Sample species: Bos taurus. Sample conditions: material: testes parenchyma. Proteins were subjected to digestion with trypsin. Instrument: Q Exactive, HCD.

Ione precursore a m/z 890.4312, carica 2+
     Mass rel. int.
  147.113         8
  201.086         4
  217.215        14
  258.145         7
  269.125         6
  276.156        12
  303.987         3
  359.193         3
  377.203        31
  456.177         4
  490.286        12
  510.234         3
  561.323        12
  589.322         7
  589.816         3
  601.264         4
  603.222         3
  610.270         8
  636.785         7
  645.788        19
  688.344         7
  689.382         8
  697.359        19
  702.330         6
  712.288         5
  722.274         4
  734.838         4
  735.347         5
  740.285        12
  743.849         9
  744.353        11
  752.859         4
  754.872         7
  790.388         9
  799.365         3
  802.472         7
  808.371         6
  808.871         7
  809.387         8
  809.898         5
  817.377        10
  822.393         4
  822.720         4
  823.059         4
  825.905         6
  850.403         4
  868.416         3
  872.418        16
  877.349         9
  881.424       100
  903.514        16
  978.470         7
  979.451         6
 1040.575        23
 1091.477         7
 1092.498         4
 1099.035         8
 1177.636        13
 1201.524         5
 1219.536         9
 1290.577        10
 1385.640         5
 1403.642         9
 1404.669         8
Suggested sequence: EAADSEHHTLQALTEK 99%
Mods: none; Elemental formula: C74H118N22O29; Intensity explained: 80%; Backbone bonds with an ion: 14 of 15; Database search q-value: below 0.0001; From protein: Cytoskeleton associated protein 4 (CKAP4, F1ME65); Position in protein: 330-345; Organism: Bos taurus; Neutral mass: 1778.848 Da; Residues whose order the peaks leave open: S5-E6
Peaks accounted for: 147.113 is y1, 201.086 is b2, 258.145 is y2-H2O, 276.156 is y2, 359.193 is y3-H2O, 377.203 is y3, 456.177 is b5-H2O, 490.286 is y4, 561.323 is y5, 589.322 is y10²⁺, 601.264 is b11-H2O²⁺, 603.222 is b6, 610.270 is b11²⁺, 636.785 is b12-H2O²⁺, 645.788 is b12²⁺, 688.344 is y12-H2O²⁺, 689.382 is y6, 697.359 is y12²⁺, 702.330 is b13²⁺, 712.288 is a7, 722.274 is b7-H2O, 740.285 is b7, 743.849 is b14-H2O²⁺, 744.353 is b14-NH3²⁺, 752.859 is b14²⁺, 754.872 is y13²⁺, 790.388 is y14²⁺, 802.472 is y7, 808.371 is b15-H2O²⁺, 808.871 is b15-NH3²⁺, 817.377 is b15²⁺, 825.905 is y15²⁺, 877.349 is b8, 881.424 is precursor-H2O²⁺, 903.514 is y8, 1040.575 is y9, 1091.477 is b10, 1177.636 is y10, 1201.524 is b11-H2O, 1219.536 is b11, 1290.577 is b12, 1385.640 is b13-H2O, 1403.642 is b13